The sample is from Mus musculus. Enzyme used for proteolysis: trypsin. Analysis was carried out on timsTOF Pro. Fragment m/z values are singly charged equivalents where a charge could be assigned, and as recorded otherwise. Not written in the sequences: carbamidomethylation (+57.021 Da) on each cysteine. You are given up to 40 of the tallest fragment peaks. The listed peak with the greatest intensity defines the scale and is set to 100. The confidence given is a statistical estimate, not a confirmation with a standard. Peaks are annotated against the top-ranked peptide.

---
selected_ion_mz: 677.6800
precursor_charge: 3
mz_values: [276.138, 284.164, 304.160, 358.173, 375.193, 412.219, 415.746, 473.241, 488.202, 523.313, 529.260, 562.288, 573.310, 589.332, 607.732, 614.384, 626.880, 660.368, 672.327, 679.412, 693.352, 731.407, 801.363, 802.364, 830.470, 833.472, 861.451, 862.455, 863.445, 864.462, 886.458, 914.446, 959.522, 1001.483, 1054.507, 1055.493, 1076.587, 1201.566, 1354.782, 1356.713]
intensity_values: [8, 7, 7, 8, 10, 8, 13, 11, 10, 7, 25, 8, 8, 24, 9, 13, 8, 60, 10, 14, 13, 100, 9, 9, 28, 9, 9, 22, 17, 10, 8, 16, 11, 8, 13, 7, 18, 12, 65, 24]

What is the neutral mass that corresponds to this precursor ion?
2030.018 Da, obtained as 3 × (m/z − 1.00728).

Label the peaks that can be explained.
y(2) +ER (304.16), y(3) +A (375.19), y(4) +K[+86.0368] (589.33), y(5) +A (660.37), y(6) +A (731.41), y(7) +V (830.47), y(7) 2+ (415.75), y(8) +E (959.52), b(6) (672.33), b(7) +E (801.36), b(8) +I (914.45), b(9) +S (1001.48), b(11) +AE (1201.57), y(3)-NH3 (358.17), b(10)-H2O (1054.51), b(10)-NH3 (1055.49), a(8) (886.46), internal-ETQE (488.20), b(7) isotope (802.36)

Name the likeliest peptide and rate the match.
#1 LAETQEEISAEVAAK[+86.0368]AER (strong, 90%)